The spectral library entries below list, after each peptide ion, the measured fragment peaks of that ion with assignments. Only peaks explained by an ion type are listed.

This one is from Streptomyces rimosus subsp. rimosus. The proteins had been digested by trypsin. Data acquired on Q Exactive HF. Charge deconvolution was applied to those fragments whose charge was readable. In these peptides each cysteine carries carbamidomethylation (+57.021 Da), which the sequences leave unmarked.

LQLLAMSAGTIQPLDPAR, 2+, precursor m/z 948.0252
175.120|185 <y(1)>;
212.104|89 <int(AGT-18)>;
225.124|63 <b(2)-17>;
230.114|124 <int(AGT)>;
242.151|491 <b(2)>;
298.213|68 <int(LLA)>;
317.146|63 <int(SAGT)>;
343.210|1000 <y(3)>;
355.235|340 <b(3)>;
426.274|102 <int(QLLA)>;
668.376|293 <y(6)>;
796.435|133 <y(7)>;
909.518|92 <y(8)>;
1010.569|85 <y(9)>;
1067.590|428 <y(10)>;
1138.624|243 <y(11)>;
1225.657|499 <y(12)>;
1356.698|360 <y(13)>;
1427.737|421 <y(14)>;
1540.821|181 <y(15)>;
1653.910|100 <y(16)>
Assignment confidence: 0.99

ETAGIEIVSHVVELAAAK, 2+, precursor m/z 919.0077
129.103|192 <y(1)-18>;
147.113|266 <y(1)>;
171.113|177 <int(GI)>;
213.088|181 <b(2)-18>;
218.150|279 <y(2)>;
284.125|251 <b(3)-18>;
289.188|232 <y(3)>;
300.156|139 <int(GIE)>;
341.147|362 <b(4)-18>;
359.156|340 <b(4)>;
360.226|203 <y(4)>;
371.194|272 <int(AGIE)>;
413.241|141 <int(GIEI)>;
444.247|211 <a(5)>;
454.231|305 <b(5)-18>;
472.244|193 <b(5)>;
473.308|147 <y(5)>;
583.271|299 <b(6)-18>;
601.285|208 <b(6)>;
602.357|143 <y(6)>;
701.421|291 <y(7)>;
800.490|216 <y(8)>;
803.964|139 <y(16)^2+>;
937.551|292 <y(9)>;
1024.581|865 <y(10)>;
1123.651|808 <y(11)>;
1136.603|159 <b(11)>;
1236.736|530 <y(12)>;
1364.704|154 <b(13)>;
1365.776|1000 <y(13)>;
1837.007|878 <p>
Assignment confidence: 0.99

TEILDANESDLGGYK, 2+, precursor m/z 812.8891
129.103|51 <y(1)-18>;
130.087|25 <y(1)-17>;
136.076|56 <imm(Y)>;
143.118|25 <int(LG-28)>;
147.113|53 <y(1)>;
171.113|35 <int(LG)>;
199.181|118 <int(IL-28)>;
201.125|25 <int(LD-28)>;
203.103|284 <a(2)>;
213.087|34 <b(2)-18>;
215.140|43 <int(EI-28)>;
227.176|61 <int(IL)>;
229.118|36 <int(LD)>;
231.098|1000 <b(2)>;
243.133|32 <int(EI)>;
300.156|28 <int(LDA)>;
310.176|30 <y(2)>;
326.172|32 <b(3)-18>;
342.205|60 <int(ILD)>;
344.183|291 <b(3)>;
367.198|47 <y(3)>;
424.220|187 <y(4)>;
537.304|161 <y(5)>;
652.332|75 <y(6)>;
739.364|171 <y(7)>;
850.400|26 <y(8)-18>;
868.405|97 <y(8)>;
982.451|225 <y(9)>;
1053.489|278 <y(10)>;
1168.515|532 <y(11)>;
1264.575|32 <y(12)-17>;
1281.600|370 <y(12)>;
1394.685|95 <y(13)>
Assignment confidence: 0.99